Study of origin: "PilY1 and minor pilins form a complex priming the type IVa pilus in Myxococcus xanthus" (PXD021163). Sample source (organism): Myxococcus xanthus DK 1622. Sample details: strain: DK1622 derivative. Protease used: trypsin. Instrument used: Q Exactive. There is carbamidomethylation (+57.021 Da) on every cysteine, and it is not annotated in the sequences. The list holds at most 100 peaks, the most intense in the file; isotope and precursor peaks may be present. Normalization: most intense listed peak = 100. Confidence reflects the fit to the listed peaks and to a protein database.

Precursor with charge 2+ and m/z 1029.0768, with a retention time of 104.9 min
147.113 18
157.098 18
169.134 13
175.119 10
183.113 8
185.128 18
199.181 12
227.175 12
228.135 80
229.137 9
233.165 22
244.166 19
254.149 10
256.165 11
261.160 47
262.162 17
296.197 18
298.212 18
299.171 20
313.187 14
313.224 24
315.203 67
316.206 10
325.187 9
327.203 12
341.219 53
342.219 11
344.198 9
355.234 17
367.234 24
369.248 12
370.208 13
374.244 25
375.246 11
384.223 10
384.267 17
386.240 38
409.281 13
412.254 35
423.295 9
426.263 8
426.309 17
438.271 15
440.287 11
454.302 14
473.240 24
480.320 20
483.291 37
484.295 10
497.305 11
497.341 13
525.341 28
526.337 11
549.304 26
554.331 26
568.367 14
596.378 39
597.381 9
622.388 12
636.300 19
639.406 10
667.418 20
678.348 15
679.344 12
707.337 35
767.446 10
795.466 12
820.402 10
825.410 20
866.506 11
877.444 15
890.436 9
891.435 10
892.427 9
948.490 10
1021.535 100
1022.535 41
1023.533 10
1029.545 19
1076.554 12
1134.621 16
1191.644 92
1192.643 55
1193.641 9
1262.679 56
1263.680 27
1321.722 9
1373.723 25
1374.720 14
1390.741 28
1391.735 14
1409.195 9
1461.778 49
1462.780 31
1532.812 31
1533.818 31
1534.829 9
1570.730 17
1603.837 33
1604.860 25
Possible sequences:
* GVALLAAAQAGLPVFEYAPAK [99%]
Mods: none | Formula: C97H153N23O26 | Calculated mass: 2056.1357 Da | Precursor error: +1.6 ppm | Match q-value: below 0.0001 | From protein: Crossover junction endodeoxyribonuclease RuvC (ruvC, Q1D2J4) | Position in protein: 86-106 | Protein's organism: Myxococcus xanthus
Annotation:
147.113,y1
157.098,b2
185.128,int(AL)
199.181,int(LL-28)
227.175,int(LL)
228.135,b3
229.137,b3 iso1
256.165,int(LAA)
298.212,int(ALL)
313.224,a4
315.203,y3
316.206,y3 iso1
327.203,int(LAAA)
341.219,b4
342.219,b4 iso1
344.198,int(PVF)
367.234,int(GLPV)
369.248,int(ALLA)
370.208,int(QAGL)
386.240,y4
426.309,a5
454.302,b5
473.240,int(PVFE)
525.341,b6
549.304,y5
596.378,b7
597.381,b7 iso1
636.300,int(PVFEY)
667.418,b8
678.348,y6
707.337,int(PVFEYA)
795.466,b9
825.410,y7
866.506,b10
1021.535,y9
1022.535,y9 iso1
1023.533,y9 iso2
1134.621,y10
1191.644,y11
1192.643,y11 iso1
1193.641,y11 iso2
1262.679,y12
1263.680,y12 iso1
1373.723,y13-17
1374.720,y13-17 iso1
1390.741,y13
1391.735,y13 iso1
1461.778,y14
1462.780,y14 iso1
1532.812,y15
1533.818,y15 iso1
1534.829,y15 iso2
1603.837,y16